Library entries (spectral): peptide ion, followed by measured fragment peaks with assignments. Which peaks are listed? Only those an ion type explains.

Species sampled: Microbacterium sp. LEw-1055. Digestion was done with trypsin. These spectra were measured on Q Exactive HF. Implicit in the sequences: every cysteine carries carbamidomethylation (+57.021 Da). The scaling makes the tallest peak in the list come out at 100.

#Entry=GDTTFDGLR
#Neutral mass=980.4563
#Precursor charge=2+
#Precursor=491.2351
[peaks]
74.061(72) <imm(T)>; 86.097(55) <imm(L/I)>
120.081(26) <imm(F)>; 145.061(13) <a2>
173.056(34) <b2>; 175.120(54) <y1>
345.224(100) <y3>; 357.139(9) <b4-H2O>
460.249(47) <y4>; 607.320(75) <y5>
708.369(16) <y6>
Probability: 0.99

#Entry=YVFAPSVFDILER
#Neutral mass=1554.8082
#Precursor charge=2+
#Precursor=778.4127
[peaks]
120.081(57) <imm(F)>; 136.076(100) <imm(Y)>
175.119(11) <y1>; 235.144(94) <a2>
263.139(72) <b2>; 410.208(9) <b3>
530.328(24) <y4>; 792.417(7) <y6>
978.523(9) <y8>; 1075.575(74) <y9>
1293.679(23) <y11>
Probability: 0.99